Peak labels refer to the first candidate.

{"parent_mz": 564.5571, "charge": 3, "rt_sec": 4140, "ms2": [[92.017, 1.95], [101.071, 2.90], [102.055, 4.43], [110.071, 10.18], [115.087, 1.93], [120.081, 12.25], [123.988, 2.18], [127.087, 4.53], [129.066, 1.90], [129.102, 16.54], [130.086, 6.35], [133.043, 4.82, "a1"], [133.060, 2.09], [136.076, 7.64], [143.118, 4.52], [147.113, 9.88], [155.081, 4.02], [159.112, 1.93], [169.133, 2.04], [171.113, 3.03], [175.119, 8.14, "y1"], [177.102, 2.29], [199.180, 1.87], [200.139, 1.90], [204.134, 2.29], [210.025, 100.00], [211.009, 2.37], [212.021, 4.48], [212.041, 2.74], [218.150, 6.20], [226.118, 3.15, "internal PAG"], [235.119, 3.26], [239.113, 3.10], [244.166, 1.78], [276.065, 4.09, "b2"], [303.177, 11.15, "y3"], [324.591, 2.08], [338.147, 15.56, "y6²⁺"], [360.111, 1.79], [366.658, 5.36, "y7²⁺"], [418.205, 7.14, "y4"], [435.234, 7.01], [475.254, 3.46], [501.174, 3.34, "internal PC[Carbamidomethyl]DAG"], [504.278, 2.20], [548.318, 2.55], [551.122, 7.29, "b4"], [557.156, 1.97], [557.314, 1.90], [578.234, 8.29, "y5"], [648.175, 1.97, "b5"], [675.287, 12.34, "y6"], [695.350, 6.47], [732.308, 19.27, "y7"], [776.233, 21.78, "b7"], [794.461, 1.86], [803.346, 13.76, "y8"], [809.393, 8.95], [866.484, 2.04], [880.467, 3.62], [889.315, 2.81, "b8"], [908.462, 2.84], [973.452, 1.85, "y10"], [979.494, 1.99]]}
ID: C[Carbamidomethyl]DC[Carbamidomethyl]DPAGIAGPC[Carbamidomethyl]DAGR [firm]
Modified residues: carbamidomethylation on C1, carbamidomethylation on C3 and carbamidomethylation on C12 | Theoretical neutral mass: 1690.6498 Da | Intensity explained: 35% | Protein match: Laminin subunit gamma-2 (LAMC2, Q13753) | Protein positions: 139-154 | Protein's organism: Homo sapiens | Observed mass: 1690.649 Da

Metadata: The biological source of the sample is Homo sapiens. The digestion used trypsin. Fragmentation used: HCD.